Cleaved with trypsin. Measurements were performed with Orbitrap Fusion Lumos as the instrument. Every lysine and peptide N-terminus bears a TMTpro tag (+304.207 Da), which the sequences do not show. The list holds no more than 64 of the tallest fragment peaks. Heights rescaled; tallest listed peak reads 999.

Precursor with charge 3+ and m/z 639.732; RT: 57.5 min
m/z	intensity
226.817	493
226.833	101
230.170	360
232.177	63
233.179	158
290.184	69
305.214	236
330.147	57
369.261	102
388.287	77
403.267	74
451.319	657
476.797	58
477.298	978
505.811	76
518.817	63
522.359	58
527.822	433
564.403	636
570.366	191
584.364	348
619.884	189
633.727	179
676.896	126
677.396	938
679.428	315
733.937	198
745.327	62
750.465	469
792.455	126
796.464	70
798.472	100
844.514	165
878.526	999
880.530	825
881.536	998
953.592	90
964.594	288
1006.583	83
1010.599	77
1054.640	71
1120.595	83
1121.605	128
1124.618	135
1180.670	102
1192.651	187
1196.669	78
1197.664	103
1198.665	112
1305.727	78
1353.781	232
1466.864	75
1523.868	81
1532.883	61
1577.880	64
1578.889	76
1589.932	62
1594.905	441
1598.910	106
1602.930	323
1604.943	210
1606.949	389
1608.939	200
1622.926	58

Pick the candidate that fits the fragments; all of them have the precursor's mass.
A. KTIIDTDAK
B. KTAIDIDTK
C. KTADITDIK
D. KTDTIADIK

Answer D: KTDTIADIK.

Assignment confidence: good, 95%
Explained peaks: y1 at 451.319, y2 at 564.403, y3 at 679.428, y4 at 750.465, y6 at 964.594, y8 at 1180.670, b1²⁺ at 369.261, b3 at 953.592, b3²⁺ at 477.298, b4 at 1054.640, b4²⁺ at 527.822, b5²⁺ at 584.364, b6²⁺ at 619.884, b7 at 1353.781, b7²⁺ at 677.396, b8 at 1466.864, b8²⁺ at 733.937, b4-H2O²⁺ at 518.817, prec-H2O³⁺ at 633.727, cleaved tag at 305.214